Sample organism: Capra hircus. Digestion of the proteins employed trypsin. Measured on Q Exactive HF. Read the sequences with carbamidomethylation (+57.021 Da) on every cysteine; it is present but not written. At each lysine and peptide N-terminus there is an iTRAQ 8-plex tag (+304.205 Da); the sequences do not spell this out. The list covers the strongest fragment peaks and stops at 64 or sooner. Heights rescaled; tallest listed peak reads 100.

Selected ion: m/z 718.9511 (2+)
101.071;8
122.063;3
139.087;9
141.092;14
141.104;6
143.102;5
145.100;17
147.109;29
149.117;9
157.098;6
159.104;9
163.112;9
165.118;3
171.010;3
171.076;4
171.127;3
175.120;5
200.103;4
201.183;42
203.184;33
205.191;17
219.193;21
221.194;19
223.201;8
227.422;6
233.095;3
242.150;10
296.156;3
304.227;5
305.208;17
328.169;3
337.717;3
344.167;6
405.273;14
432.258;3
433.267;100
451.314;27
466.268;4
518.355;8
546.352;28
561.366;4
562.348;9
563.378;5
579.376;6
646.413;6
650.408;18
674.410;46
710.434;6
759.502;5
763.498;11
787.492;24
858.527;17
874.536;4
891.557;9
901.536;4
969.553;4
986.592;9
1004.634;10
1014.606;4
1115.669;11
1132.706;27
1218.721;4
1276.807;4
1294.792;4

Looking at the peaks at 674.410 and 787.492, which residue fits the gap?
Delta = 113.082; match: leucine or isoleucine (L/I) (residue mass 113.084).

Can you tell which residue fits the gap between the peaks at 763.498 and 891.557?
The observed gap, 128.059, agrees with the residue mass of glutamine (Q), 128.059.

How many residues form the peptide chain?
It has 7 residues.

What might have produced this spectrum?
#1 QIQLAQK: 99%

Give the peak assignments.
101.071 imm Q, 200.103 internal-AQ, 242.150 internal-IQ, 305.208 tag ion, 405.273 a1, 433.267 b1, 451.314 y1, 518.355 a2, 546.352 b2, 561.366 y2-H2O, 562.348 y2-NH3, 579.376 y2, 646.413 a3, 650.408 y3, 674.410 b3, 710.434 prec-NH3 2+, 759.502 a4, 763.498 y4, 787.492 b4, 858.527 b5, 874.536 y5-NH3, 891.557 y5, 969.553 b6-NH3, 986.592 b6, 1004.634 y6

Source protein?
Hepatocyte growth factor-regulated tyrosine kinase substrate (HGS, A0A8C2S6L2), residues 506 to 512.

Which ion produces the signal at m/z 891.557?
m/z 891.557 is y5: the last 5 residues (QLAQK), charge 1+.